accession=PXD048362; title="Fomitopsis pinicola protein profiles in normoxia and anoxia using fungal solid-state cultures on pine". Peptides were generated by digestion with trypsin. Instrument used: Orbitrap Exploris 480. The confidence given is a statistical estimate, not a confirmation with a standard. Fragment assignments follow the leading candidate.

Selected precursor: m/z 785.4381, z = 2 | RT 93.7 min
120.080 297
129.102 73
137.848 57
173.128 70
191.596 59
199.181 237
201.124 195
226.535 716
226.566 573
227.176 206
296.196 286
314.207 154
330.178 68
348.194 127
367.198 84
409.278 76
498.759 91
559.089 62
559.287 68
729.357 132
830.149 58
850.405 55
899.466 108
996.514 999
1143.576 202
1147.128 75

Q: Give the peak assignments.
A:
y3 +GYK 367.20
y7 729.36
y9 +GL 899.47
y10 +P 996.51
y10^2+ 498.76
y11 +F 1143.58
b2 +LL 227.18
b3 +S 314.21
y1-H2O 129.10
b3-H2O 296.20
b4-H2O 409.28
a2 199.18
internal LS-CO 173.13
internal LS 201.12
internal SLF-H2O 330.18
internal SLF 348.19
internal PGLGYA 559.29
F immonium 120.08

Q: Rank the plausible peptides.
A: LLSLFPGLGYAAGYK - 99%

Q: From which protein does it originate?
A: Mitochondrial carrier (DAEQUDRAFT_731515, A0A165M8E5, Daedalea quercina), residues 70 to 84 (not unique: other genes encoding it, 1).

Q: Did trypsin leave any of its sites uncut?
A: It has none.

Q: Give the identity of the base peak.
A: m/z 996.514 = y10; the last 10 residues (PGLGYAAGYK), charge 1+.